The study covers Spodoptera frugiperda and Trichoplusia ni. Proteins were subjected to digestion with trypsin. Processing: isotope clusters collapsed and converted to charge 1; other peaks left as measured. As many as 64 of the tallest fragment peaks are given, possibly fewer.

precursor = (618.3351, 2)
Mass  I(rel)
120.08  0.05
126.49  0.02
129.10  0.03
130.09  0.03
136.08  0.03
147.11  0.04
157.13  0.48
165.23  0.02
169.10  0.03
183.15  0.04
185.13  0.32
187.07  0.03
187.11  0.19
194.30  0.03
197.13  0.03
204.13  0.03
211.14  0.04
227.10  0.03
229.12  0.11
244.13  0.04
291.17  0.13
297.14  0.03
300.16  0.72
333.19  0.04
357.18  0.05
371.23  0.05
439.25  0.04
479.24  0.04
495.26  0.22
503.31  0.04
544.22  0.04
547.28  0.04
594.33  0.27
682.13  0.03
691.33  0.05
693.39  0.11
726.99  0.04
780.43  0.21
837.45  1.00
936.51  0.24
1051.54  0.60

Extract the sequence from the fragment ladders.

Precursor m/z = 618.3351, charge = 2+, neutral mass = 1234.656 Da.

The y-ion series, read from the C-terminus, with a start of 19.018 (water plus a proton):
y1 147.11: +128.09 = K
y2 204.13: +57.02 = G
y3 291.17: +87.04 = S
y5 495.26: +204.09 = a gap (could be F + G, in either order)
y6 594.33: +99.07 = V
y7 693.39: +99.06 = V
y8 780.43: +87.04 = S
y9 837.45: +57.02 = G
y10 936.51: +99.06 = V
y11 1051.54: +115.03 = D
Subtracting the last y ion from MH+: 184.12 = a gap (could be A + L/I, in either order)

b series, N-terminal end first, starting from the mass of a proton (1.007):
b2 185.13: +184.12 = a gap (could be A + L/I, in either order)
b3 300.16: +115.03 = D

These steps get as far as {184.12}DVGSVV{204.09}SGK, leaving the gaps open.

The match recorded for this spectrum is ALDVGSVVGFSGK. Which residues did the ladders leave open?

184.12: AL, 184.121 by calculation
204.09: GF, 204.090 by calculation
Calculated mass 1234.656 Da; observed 1234.656 Da.

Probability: 99%
Peaks accounted for: y1 = 147.11 | y2 = 204.13 | y3 = 291.17 | y5 = 495.26 | y6 = 594.33 | y7 = 693.39 | y8 = 780.43 | y9 = 837.45 | y10 = 936.51 | y11 = 1051.54 | b2 = 185.13 | b3 = 300.16 | y1-H2O = 129.10 | y1-NH3 = 130.09 | y2-NH3 = 187.11 | a2 = 157.13 | int LD = 229.12 | int VGS = 244.13 | immonium F = 120.08